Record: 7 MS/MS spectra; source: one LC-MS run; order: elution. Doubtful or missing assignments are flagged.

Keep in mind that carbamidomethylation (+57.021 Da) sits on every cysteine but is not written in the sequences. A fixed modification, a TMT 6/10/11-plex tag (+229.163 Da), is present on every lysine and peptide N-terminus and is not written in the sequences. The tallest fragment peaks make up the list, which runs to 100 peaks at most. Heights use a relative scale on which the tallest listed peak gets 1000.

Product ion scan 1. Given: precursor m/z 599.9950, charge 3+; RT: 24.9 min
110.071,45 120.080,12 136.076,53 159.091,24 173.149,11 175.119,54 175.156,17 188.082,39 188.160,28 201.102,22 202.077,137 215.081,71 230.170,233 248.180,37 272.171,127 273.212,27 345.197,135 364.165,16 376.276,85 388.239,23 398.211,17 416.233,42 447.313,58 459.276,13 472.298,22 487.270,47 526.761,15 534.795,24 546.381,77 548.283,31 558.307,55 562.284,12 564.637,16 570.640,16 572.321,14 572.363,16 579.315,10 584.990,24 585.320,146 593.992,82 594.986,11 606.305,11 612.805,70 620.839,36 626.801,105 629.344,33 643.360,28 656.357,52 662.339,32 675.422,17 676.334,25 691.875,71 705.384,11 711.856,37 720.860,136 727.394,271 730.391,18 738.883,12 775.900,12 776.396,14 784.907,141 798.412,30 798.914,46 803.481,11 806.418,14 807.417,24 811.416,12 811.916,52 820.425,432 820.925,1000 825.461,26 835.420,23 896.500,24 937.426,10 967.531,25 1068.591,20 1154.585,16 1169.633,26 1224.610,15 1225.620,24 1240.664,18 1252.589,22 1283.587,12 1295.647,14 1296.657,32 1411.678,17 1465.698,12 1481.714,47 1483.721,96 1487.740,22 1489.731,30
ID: DAAAATTAAGAEVAK plus a sodium ion in place of a proton (+21.982 Da), site not determined
Probability correct: 90%
Precursor neutral mass: 1796.963 Da
Annotation: 230.170: cleaved tag | 345.197: b1 | 376.276: y1 | 388.239: a2 | 416.233: b2 | 447.313: y2 | 459.276: a3 | 487.270: b3 | 534.795: y9^2 | 546.381: y3 | 558.307: b4 | 585.320: y10^2 | 593.992: precursor-H2O^3 | 620.839: y11^2 | 629.344: b5 | 656.357: y12^2 | 691.875: y13^2 | 727.394: y14^2 | 730.391: b6 | 825.461: y6 | 896.500: y7 | 967.531: y8 | 1068.591: y9 | 1169.633: y10 | 1224.610: a12 | 1240.664: y11 | 1252.589: b12

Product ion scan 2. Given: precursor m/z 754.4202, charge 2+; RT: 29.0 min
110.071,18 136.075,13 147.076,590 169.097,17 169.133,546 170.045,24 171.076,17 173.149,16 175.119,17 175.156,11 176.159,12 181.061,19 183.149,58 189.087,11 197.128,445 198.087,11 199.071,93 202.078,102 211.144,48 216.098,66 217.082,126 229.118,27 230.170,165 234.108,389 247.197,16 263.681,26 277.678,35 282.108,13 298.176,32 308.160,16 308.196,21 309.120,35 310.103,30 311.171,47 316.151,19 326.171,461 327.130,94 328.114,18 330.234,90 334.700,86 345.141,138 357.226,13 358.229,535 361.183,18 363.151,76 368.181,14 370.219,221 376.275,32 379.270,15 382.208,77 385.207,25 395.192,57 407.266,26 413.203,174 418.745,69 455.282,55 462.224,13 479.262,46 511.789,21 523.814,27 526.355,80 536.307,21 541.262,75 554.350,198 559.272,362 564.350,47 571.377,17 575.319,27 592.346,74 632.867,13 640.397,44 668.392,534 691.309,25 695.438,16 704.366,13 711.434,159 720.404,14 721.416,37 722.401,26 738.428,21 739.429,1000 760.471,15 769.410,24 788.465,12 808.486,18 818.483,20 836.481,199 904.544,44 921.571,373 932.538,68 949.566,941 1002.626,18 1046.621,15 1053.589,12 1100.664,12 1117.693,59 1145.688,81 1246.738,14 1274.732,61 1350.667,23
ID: QPVNAPLPVESQ
Probability correct: 99%
Theoretical neutral mass: 1506.8245 Da; Bond coverage: 11 of 11; Precursor neutral mass: 1506.826 Da; Order not shown by the fragments: none
Annotation: 147.076: y1 | 169.097: internal AP | 169.133: internal PV-CO | 183.149: internal PL-CO | 197.128: internal PV | 211.144: internal PL | 216.098: y2-H2O | 217.082: y2-NH3 | 229.118: internal VE | 230.170: cleaved tag | 234.108: y2 | 308.160: internal PVE-H2O | 308.196: internal PLP | 311.171: internal PVN | 316.151: internal VES | 326.171: internal PVE | 330.234: a1 | 345.141: y3-H2O | 358.229: b1 | 363.151: y3 | 382.208: internal PVNA | 407.266: internal PLPV | 413.203: internal PVES | 455.282: b2 | 462.224: y4 | 479.262: internal PVNAP | 526.355: a3 | 536.307: internal PLPVE | 541.262: y5-H2O | 554.350: b3 | 559.272: y5 | 592.346: internal PVNAPL | 640.397: a4 | 668.392: b4 | 711.434: a5 | 721.416: b5-H2O | 722.401: b5-NH3 | 739.429: b5 | 769.410: y7 | 808.486: a6 | 836.481: b6 | 921.571: a7 | 932.538: b7-NH3 | 949.566: b7 | 1046.621: b8 | 1117.693: a9 | 1145.688: b9 | 1246.738: a10 | 1274.732: b10

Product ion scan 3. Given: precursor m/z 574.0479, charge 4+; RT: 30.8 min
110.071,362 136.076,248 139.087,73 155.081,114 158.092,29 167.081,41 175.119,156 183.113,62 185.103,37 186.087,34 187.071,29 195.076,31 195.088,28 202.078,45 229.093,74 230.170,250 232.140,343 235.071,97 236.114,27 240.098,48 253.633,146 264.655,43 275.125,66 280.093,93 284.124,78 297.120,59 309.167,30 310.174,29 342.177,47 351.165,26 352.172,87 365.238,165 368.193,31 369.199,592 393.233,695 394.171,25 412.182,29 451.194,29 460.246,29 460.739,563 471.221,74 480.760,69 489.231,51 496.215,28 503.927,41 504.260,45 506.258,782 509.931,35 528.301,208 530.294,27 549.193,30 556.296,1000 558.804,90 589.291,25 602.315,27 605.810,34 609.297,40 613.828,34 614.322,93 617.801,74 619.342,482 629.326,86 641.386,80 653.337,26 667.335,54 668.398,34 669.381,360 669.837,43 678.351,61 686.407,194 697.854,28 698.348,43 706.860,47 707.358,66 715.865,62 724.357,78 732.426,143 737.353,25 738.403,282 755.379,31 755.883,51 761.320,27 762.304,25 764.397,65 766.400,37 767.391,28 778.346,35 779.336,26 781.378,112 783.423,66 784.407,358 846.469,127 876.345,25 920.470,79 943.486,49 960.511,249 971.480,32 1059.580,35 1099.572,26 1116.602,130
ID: YYLN(-nh3)PGEQGVNNLLHHGR
Probability correct: 40%
Also possible: YYLNPGEQ(-nh3)GVNNLLHHGR (25%)
The doubt is over which residue is modified.
Precursor neutral mass: 2292.162 Da
Annotation under the best match: 110.071: imm H | 136.076: imm Y | 155.081: internal PG | 158.092: y1-NH3 | 167.081: internal N(-nh3)P-CO | 175.119: y1 | 185.103: y3^2 | 186.087: internal QG | 187.071: internal GE | 195.076: internal N(-nh3)P | 195.088: internal HG | 229.093: internal NN | 230.170: cleaved tag | 232.140: y2 | 253.633: y4^2 | 275.125: internal HH | 284.124: internal PGE | 310.174: y5^2 | 342.177: internal NNL | 352.172: y3-NH3 | 365.238: a1 | 369.199: y3 | 393.233: b1 | 412.182: internal PGEQ | 471.221: internal YLN(-nh3)P | 480.760: y8^2 | 489.231: y4-NH3 | 506.258: y4 | 509.931: y14^3 | 528.301: a2 | 530.294: y9^2 | 556.296: b2 | 558.804: y10^2 | 602.315: y5-NH3 | 614.322: y11-NH3^2 | 619.342: y5 | 641.386: a3 | 669.381: b3 | 678.351: y12-H2O^2 | 706.860: y13-H2O^2 | 707.358: y13-NH3^2 | 715.865: y13^2 | 732.426: y6 | 738.403: a4 | 755.379: y14-H2O^2 | 755.883: y14-NH3^2 | 764.397: y14^2 | 766.400: b4 | 846.469: y7 | 920.470: b6 | 943.486: y8-NH3 | 960.511: y8 | 1059.580: y9 | 1099.572: y10-NH3 | 1116.602: y10

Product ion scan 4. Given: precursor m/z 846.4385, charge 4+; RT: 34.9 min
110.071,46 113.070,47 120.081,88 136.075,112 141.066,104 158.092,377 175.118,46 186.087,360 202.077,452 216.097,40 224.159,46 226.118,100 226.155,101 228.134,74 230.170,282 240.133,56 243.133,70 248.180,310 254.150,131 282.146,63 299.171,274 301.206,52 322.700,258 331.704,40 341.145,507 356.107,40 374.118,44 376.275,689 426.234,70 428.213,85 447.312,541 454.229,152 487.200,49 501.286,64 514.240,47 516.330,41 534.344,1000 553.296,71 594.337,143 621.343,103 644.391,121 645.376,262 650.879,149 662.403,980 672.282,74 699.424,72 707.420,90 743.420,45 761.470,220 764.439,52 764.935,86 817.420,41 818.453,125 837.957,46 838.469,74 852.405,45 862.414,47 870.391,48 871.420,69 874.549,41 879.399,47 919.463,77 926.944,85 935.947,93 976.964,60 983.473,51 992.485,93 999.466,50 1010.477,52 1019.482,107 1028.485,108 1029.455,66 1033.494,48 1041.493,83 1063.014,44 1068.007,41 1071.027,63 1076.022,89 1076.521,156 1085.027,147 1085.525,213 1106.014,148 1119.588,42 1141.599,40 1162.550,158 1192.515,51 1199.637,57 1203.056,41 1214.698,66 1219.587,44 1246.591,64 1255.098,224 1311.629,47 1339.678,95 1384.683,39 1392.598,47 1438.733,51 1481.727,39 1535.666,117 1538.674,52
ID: NALEEDIQDGDHSTLSTIPQDLVQSAK
Probability correct: 90%
Theoretical neutral mass: 3381.7306 Da; Bond coverage: 8 of 26; Precursor neutral mass: 3381.725 Da; Order not shown by the fragments: N1-T17, P19-D21
Annotation: 110.071: imm H | 216.097: internal QS | 224.159: y2^2 | 226.118: internal PQ | 228.134: internal VQ | 230.170: cleaved tag | 243.133: internal LE | 322.700: y4-H2O^2 | 331.704: y4^2 | 341.145: internal PQD | 356.107: internal EED-H2O | 374.118: internal EED | 376.275: y1 | 447.312: y2 | 454.229: internal IPQD | 487.200: internal LEED | 516.330: y3-H2O | 534.344: y3 | 553.296: internal PQDLV | 644.391: y4-H2O | 645.376: y4-NH3 | 662.403: y4 | 761.470: y5 | 874.549: y6 | 1019.482: b17-H2O^2 | 1028.485: b17^2 | 1076.022: b18-H2O^2 | 1076.521: b18-NH3^2 | 1085.027: b18^2 | 1085.525: b18^2 iso1 | 1214.698: y9 | 1246.591: b21-NH3^2 | 1255.098: b21^2 | 1311.629: b22^2

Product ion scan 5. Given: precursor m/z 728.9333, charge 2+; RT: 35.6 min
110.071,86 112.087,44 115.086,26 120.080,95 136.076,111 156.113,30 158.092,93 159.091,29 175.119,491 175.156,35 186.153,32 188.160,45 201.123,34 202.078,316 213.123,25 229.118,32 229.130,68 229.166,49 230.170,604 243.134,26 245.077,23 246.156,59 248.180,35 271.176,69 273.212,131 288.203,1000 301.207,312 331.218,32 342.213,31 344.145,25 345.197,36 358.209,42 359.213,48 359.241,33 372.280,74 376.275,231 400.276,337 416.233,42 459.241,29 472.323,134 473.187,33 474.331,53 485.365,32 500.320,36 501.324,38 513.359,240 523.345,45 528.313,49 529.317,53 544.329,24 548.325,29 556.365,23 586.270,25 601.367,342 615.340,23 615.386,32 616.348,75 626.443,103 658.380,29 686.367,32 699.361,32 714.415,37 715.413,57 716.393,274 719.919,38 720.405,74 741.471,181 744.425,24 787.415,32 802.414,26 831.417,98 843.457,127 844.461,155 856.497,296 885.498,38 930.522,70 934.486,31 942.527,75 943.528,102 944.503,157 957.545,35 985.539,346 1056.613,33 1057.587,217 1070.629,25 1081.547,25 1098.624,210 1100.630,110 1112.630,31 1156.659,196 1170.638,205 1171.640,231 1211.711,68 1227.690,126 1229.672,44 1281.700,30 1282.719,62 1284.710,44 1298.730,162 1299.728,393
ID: not identified
Precursor neutral mass: 1455.852 Da

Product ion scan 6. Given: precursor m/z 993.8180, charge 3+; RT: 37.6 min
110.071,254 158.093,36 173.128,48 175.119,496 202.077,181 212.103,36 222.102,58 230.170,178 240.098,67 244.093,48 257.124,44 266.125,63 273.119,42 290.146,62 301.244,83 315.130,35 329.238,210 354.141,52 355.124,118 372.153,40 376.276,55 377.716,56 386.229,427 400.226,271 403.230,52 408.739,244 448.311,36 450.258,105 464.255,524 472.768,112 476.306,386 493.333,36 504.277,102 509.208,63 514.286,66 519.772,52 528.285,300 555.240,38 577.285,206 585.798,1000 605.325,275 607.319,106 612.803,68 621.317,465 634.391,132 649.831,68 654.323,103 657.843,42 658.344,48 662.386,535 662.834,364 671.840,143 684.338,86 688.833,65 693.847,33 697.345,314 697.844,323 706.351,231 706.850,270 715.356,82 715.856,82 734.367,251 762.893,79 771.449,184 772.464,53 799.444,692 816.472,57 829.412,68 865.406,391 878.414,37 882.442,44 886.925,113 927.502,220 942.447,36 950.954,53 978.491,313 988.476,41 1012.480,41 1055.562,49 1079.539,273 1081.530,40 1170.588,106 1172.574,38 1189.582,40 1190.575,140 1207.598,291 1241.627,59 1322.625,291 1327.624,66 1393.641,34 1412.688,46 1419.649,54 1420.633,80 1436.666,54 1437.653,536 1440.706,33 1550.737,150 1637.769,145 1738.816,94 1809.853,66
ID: VFWHQQDATSLN(deam)DQTLMETTLDR
Probability correct: 98%
Theoretical neutral mass: 2978.4283 Da; Bond coverage: 22 of 22; Precursor neutral mass: 2978.432 Da; Order not shown by the fragments: none
Annotation: 110.071: imm H | 158.093: y1-NH3 | 175.119: y1 | 230.170: cleaved tag | 244.093: internal QD | 257.124: internal QQ | 266.125: internal HQ | 273.119: y2-NH3 | 290.146: y2 | 301.244: a1 | 315.130: internal QDA | 329.238: b1 | 372.153: internal QQD | 400.226: b4^2 | 403.230: y3 | 448.311: a2 | 464.255: b5^2 | 476.306: b2 | 504.277: y4 | 509.208: internal HQQD | 519.772: b6-NH3^2 | 528.285: b6^2 | 577.285: b7-NH3^2 | 585.798: b7^2 | 605.325: y5 | 612.803: b8-NH3^2 | 621.317: b8^2 | 634.391: a3 | 662.386: b3 | 662.834: b9-H2O^2 | 671.840: b9^2 | 706.351: b10-H2O^2 | 706.850: b10-NH3^2 | 715.356: b10^2 | 715.856: b10^2 iso1 | 734.367: y6 | 762.893: b11-H2O^2 | 771.449: a4 | 799.444: b4 | 829.412: b12^2 | 865.406: y7 | 878.414: b13-NH3^2 | 886.925: b13^2 | 927.502: b5 | 942.447: b14-NH3^2 | 950.954: b14^2 | 978.491: y8 | 1055.562: b6 | 1079.539: y9 | 1170.588: b7 | 1189.582: y10-H2O | 1190.575: y10-NH3 | 1207.598: y10 | 1241.627: b8 | 1322.625: y11 | 1412.688: b10-NH3 | 1419.649: y12-H2O | 1420.633: y12-NH3 | 1437.653: y12 | 1550.737: y13 | 1637.769: y14 | 1738.816: y15 | 1809.853: y16

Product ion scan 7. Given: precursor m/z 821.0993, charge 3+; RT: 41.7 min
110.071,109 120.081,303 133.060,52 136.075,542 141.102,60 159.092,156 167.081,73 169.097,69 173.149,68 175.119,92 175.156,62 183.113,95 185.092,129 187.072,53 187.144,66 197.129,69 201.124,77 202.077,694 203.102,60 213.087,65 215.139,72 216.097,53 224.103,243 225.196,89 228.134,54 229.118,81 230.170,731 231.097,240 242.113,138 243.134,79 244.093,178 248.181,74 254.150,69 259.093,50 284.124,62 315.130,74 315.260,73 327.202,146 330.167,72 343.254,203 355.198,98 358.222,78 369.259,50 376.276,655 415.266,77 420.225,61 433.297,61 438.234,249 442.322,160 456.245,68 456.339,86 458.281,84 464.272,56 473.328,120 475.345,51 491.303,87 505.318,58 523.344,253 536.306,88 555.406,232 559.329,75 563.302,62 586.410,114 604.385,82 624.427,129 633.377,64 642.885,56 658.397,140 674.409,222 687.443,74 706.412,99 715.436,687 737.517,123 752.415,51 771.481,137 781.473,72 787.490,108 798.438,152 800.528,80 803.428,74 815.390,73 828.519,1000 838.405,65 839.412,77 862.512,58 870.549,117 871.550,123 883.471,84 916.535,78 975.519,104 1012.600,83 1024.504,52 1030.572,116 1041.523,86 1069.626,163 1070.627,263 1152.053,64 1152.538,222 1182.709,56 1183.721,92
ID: SFPIIENVYQN(deam)QGSMFK
Probability correct: 45%
Also possible: SFPIIENVYQNQ(deam)GSMFK (25%)
Precursor neutral mass: 2460.276 Da
Annotation under the best match: 120.081: imm F | 136.075: imm Y | 230.170: cleaved tag | 376.276: y1 | 456.245: internal IENV | 464.272: b2 | 523.344: y2 | 674.409: b4 | 787.490: b5 | 798.438: y5 | 916.535: b6 | 1024.504: y7-NH3 | 1030.572: b7 | 1041.523: y7

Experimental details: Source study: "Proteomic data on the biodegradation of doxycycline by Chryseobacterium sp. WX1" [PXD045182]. The sample was taken from Chryseobacterium sp. P567. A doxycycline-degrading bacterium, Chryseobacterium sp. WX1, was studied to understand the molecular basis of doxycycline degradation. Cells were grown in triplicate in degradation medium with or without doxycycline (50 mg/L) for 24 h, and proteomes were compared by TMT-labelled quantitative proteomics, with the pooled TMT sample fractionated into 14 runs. Sample details: strain: WX1; material: cells; time: 24 h; medium: doxycycline degradation medium. The digest was prepared with trypsin. The instrument in this experiment was Orbitrap Exploris 480; ions were fragmented by HCD.